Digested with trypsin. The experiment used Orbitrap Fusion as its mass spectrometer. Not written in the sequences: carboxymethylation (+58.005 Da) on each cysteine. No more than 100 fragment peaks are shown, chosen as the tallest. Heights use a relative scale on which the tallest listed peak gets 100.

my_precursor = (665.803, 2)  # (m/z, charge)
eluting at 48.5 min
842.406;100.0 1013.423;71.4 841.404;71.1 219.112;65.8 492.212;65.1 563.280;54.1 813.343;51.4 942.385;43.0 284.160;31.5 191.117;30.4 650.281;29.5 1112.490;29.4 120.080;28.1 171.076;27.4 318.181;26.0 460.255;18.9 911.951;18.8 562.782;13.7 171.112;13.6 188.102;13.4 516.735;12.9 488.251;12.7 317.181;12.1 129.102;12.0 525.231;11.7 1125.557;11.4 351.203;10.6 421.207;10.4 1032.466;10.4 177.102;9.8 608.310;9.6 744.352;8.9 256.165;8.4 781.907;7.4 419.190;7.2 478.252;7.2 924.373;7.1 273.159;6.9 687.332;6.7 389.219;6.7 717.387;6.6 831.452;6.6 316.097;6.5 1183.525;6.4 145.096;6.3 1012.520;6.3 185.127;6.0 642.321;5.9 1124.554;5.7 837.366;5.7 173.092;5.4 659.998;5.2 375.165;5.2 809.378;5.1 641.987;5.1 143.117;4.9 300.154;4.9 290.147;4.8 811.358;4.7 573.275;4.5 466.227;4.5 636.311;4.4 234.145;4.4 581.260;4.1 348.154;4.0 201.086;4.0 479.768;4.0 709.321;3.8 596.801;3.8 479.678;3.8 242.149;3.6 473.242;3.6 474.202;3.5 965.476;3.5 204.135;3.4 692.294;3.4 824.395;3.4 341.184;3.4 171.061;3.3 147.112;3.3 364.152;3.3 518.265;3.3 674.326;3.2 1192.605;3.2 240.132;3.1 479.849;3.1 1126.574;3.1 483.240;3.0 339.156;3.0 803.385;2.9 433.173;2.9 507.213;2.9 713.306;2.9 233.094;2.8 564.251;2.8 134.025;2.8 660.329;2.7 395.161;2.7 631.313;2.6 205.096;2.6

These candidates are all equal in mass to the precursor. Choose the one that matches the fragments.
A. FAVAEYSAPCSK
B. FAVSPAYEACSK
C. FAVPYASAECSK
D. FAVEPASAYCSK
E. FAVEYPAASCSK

A, FAVAEYSAPCSK. Match counts for b and y ions: 15 for A, 9 for B, 9 for C, 9 for D and 9 for E.

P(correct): 99%
Fragment ions: 120.080 Imm-F | 129.102 y1-H2O | 147.112 y1 | 191.117 a2 | 219.112 b2 | 234.145 y2 | 242.149 internal AVA | 300.154 internal VAE | 318.181 b3 | 364.152 internal AEY | 389.219 b4 | 395.161 y3 | 419.190 internal YSAP | 474.202 y4-H2O | 492.212 y4 | 507.213 y9^2 | 518.265 b5 | 650.281 y6 | 813.343 y7 | 924.373 y8-H2O | 942.385 y8 | 1013.423 y9 | 1112.490 y10 | 1183.525 y11